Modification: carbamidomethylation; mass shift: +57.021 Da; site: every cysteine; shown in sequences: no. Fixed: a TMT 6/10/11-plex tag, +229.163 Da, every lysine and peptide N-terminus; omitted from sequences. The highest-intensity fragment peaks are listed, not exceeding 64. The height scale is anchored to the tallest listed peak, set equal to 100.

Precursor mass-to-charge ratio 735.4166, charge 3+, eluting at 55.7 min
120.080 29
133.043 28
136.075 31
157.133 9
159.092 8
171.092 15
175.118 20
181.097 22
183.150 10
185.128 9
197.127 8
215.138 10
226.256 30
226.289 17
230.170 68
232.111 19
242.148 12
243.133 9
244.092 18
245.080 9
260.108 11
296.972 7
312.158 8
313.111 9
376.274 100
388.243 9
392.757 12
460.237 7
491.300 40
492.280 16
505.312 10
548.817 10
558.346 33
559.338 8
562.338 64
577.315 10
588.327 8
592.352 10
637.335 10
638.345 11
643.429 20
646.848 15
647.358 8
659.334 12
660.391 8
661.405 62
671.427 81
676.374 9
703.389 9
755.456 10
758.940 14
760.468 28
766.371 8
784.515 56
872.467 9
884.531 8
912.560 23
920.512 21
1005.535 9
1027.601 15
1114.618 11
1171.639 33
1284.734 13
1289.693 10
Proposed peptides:
1. TGLGLLQDSGLCVVADK 0.99
PTMs: only the fixed ones
Formula: C90[13C]8H168N22[15N]2O30S
Share of listed intensity explained: 62%
Bonds covered: 14 of 16
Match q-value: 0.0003
From protein: DNA-directed RNA polymerase I subunit RPA2 (POLR1B, Q9H9Y6)
Location: 443-459
Organism: Homo sapiens
Observed mass: 2203.228 Da
Residues the ladder does not order: T1-G2, L3-G4
Identified fragments:
133.043,Imm-C(cam)
230.170,cleaved tag
232.111,int. CV-CO
242.148,int. LQ
244.092,int. QD
260.108,int. CV
376.274,y1
388.243,b2
491.300,y2
558.346,b4
562.338,y3
643.429,a5
646.848,y10++
661.405,y4
671.427,b5
760.468,y5
784.515,b6
912.560,b7
920.512,y6
1027.601,b8
1114.618,b9
1171.639,b10
1284.734,b11

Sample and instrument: Sample source (organism): Homo sapiens. The sample: strain: SaOS-2; material: osteosarcoma cells; tmt mix: MST4 overexpression and empty vector control, three replicates each. Proteolysis was carried out with trypsin. Precursors were fragmented using HCD; instrument: Orbitrap Fusion.